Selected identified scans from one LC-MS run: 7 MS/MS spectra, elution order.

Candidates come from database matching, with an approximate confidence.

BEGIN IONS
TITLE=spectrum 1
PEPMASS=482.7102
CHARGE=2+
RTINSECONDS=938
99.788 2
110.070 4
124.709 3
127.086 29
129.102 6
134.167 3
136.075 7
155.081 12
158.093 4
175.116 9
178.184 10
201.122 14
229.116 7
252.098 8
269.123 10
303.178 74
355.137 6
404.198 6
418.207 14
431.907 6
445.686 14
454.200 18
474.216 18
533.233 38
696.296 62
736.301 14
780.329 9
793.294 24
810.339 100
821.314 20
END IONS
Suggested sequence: GPNYDDQR (prob. 0.99)
Elemental formula: C39H57N13O16
Explained intensity: 72%
Cleavages seen: 7 of 7
Peak labels: 127.086 a2, 136.075 imm(Y), 155.081 b2, 158.093 y1-NH3, 175.116 y1, 252.098 b3-NH3, 269.123 b3, 303.178 y2, 418.207 y3, 445.686 y7-NH3(2+), 454.200 y7(2+), 533.233 y4, 696.296 y5, 810.339 y6

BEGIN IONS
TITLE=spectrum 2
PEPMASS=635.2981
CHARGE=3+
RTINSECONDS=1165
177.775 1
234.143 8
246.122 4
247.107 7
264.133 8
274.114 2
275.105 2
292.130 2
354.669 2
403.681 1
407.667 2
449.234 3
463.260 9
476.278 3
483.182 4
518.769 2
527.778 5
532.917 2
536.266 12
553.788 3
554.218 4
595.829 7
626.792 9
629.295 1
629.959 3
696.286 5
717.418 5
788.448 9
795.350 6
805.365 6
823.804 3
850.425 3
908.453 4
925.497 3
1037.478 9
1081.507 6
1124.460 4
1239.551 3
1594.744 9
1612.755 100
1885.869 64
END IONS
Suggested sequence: QYPYRDGSSSNLSSGSAK (prob. 0.90)
Elemental formula: C79H122N24O31
Explained intensity: 45%
Cleavages seen: 5 of 17
Peak labels: 264.133 a2, 275.105 b2-NH3, 292.130 b2, 449.234 y5, 536.266 y6, 629.295 precursor-H2O(3+), 805.365 b6-H2O, 850.425 y9, 1081.507 y12, 1124.460 b10-NH3, 1594.744 y16-H2O, 1612.755 y16

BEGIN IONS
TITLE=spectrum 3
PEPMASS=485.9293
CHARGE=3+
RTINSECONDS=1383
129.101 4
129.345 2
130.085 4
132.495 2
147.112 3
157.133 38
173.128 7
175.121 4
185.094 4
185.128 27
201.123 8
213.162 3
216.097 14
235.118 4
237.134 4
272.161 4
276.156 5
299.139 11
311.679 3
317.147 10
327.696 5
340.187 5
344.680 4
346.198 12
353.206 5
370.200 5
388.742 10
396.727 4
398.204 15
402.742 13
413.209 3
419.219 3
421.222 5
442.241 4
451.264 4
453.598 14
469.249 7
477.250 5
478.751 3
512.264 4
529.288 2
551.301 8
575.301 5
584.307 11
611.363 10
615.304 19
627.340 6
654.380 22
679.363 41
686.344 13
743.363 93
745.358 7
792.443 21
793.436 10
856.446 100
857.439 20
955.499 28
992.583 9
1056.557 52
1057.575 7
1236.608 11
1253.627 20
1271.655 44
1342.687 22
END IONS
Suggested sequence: LASQTVLGAGHM[Oxidation]VR (prob. 0.99)
Elemental formula: C61H106N20O19S
Explained intensity: 67%
Cleavages seen: 11 of 13
Peak labels: 157.133 a2, 173.128 internal TV-CO, 175.121 y1, 185.128 b2, 201.123 internal TV, 213.162 internal VL, 216.097 internal SQ, 272.161 b3, 317.147 internal SQT, 421.222 y3, 584.307 y11-NH3(2+), 615.304 y5, 679.363 y7-CH4SO, 686.344 y6, 743.363 y7, 792.443 y8-CH4SO, 856.446 y8, 955.499 y9, 1056.557 y10, 1253.627 y12-H2O, 1271.655 y12, 1342.687 y13

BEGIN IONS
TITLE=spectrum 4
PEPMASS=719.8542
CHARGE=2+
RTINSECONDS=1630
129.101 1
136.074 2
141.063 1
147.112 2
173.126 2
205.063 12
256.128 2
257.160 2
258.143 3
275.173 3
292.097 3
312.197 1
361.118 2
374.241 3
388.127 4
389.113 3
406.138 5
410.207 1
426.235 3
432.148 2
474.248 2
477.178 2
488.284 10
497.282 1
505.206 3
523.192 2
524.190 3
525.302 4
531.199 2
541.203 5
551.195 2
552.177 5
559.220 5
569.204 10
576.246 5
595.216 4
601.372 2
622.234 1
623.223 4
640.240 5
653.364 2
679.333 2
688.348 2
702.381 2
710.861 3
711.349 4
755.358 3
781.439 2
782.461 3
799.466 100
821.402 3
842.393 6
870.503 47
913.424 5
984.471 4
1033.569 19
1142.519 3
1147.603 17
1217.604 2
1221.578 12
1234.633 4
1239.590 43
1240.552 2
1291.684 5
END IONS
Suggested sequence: M[Oxidation]GSNYAPTINVQK (prob. 0.99)
Elemental formula: C61H99N17O21S
Explained intensity: 70%
Cleavages seen: 11 of 12
Peak labels: 129.101 y1-H2O, 136.074 imm(Y), 147.112 y1, 205.063 b2, 257.160 y2-H2O, 258.143 y2-NH3, 275.173 y2, 292.097 b3, 374.241 y3, 388.127 b4-H2O, 389.113 b4-NH3, 406.138 b4, 426.235 internal PTIN, 488.284 y4, 505.206 b5-CH4SO, 525.302 internal PTINV, 551.195 b5-H2O, 552.177 b5-NH3, 569.204 b5, 576.246 b6-CH4SO, 601.372 y5, 622.234 b6-H2O, 623.223 b6-NH3, 640.240 b6, 653.364 internal PTINVQ, 710.861 precursor-H2O(2+), 711.349 precursor-NH3(2+), 799.466 y7, 870.503 y8, 1033.569 y9, 1147.603 y10, 1217.604 y11-NH3, 1234.633 y11, 1291.684 y12

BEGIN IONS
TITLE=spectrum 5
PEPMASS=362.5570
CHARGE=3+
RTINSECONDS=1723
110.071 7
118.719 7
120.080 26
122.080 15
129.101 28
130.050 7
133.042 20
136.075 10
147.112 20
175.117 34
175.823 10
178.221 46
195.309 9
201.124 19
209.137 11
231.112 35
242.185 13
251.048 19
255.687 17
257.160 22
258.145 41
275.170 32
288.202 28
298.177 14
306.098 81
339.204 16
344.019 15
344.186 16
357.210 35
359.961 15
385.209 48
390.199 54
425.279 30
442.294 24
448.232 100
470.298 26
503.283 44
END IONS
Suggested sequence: IKDILIDQK (prob. 0.99)
Elemental formula: C49H88N12O15
Explained intensity: 33%
Cleavages seen: 7 of 8
Peak labels: 129.101 y1-H2O, 147.112 y1, 242.185 b2, 257.160 y2-H2O, 258.145 y2-NH3, 275.170 y2, 339.204 b3-H2O, 357.210 b3, 390.199 y3, 470.298 b4, 503.283 y4

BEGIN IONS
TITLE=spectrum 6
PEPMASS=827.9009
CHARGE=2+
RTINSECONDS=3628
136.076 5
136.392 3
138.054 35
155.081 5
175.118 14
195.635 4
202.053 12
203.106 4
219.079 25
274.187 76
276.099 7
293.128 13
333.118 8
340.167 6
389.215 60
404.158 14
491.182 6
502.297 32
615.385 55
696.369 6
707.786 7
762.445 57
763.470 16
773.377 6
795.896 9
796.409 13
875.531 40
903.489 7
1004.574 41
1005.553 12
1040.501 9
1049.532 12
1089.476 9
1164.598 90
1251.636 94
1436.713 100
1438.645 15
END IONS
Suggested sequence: AM[Oxidation]GQSC[Carbamidomethyl]ELFLIDVR (prob. 0.99)
Elemental formula: C70H115N19O23S2
Explained intensity: 78%
Cleavages seen: 12 of 13
Peak labels: 155.081 b2-CH4SO, 175.118 y1, 219.079 b2, 274.187 y2, 276.099 b3, 389.215 y3, 404.158 b4, 502.297 y4, 615.385 y5, 762.445 y6, 795.896 precursor-CH4SO(2+), 875.531 y7, 1004.574 y8, 1164.598 y9, 1251.636 y10, 1436.713 y12

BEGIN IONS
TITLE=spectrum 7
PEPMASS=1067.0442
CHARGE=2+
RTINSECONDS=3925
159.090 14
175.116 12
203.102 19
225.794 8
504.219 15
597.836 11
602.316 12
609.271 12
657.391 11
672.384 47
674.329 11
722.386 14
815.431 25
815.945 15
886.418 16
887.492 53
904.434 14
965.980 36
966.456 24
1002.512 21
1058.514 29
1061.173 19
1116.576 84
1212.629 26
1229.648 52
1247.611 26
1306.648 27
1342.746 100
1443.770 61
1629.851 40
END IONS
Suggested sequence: TTWDWTLINDSKPIWTR (prob. 0.99)
Elemental formula: C99H145N25O28
Explained intensity: 79%
Cleavages seen: 10 of 16
Peak labels: 159.090 imm(W), 175.116 y1, 203.102 b2, 504.219 b4, 672.384 y5, 722.386 y12(2+), 815.431 y13(2+), 886.418 b7-H2O, 887.492 y7, 904.434 b7, 965.980 y15(2+), 1002.512 y8, 1058.514 precursor-NH3(2+), 1116.576 y9, 1212.629 y10-NH3, 1229.648 y10, 1342.746 y11, 1443.770 y12, 1629.851 y13

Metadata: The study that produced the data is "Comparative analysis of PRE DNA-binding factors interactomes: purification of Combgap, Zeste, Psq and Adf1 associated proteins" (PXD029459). In terms of species, the sample is from Drosophila melanogaster. Conditions of this sample: strain: S2 cells; material: nuclear extract; extract: immunoprecipitation eluate. Proteins were digested with trypsin. Note that the instrument was Orbitrap Fusion Lumos.